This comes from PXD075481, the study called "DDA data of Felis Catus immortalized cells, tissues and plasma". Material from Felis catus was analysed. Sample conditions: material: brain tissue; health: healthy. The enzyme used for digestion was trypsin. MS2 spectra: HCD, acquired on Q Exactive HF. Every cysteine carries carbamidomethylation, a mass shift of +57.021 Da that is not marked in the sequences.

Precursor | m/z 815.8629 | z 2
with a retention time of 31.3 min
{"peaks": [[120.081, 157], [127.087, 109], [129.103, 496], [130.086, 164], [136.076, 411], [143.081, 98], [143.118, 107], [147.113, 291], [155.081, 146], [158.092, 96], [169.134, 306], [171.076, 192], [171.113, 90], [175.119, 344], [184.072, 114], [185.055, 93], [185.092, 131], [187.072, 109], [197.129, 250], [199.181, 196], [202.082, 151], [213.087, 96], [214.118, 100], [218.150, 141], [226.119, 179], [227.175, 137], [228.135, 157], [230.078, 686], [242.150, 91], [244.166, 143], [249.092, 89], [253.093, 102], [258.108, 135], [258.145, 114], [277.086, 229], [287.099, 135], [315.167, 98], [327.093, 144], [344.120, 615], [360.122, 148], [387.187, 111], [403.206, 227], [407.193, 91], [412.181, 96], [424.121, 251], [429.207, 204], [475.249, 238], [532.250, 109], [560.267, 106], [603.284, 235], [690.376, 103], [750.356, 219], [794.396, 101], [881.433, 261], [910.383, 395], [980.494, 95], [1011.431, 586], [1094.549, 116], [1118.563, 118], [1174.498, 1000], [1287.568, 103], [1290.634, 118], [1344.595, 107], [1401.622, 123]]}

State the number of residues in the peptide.
The peptide has 14 residues.

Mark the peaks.
120.081: Imm-F | 136.076: Imm-Y | 143.118: int GI-CO | 158.092: y1-NH3 | 171.113: int GI | 175.119: y1 | 202.082: a2 | 228.135: int GGI | 230.078: b2 | 287.099: b3 | 327.093: b4-NH3 | 344.120: b4 | 403.206: y3 | 532.250: y4 | 603.284: y5 | 750.356: y6 | 910.383: y7 | 1011.431: y8 | 1174.498: y9 | 1287.568: y10 | 1344.595: y11 | 1401.622: y12

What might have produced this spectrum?
NDGGIYTCFAENNR
Certainty: 0.99
Also possible: nothing close

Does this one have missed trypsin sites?
Missed sites: 0.

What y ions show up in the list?
y1, y3, y4, y5, y6, y7, y8, y9, y10, y11 and y12.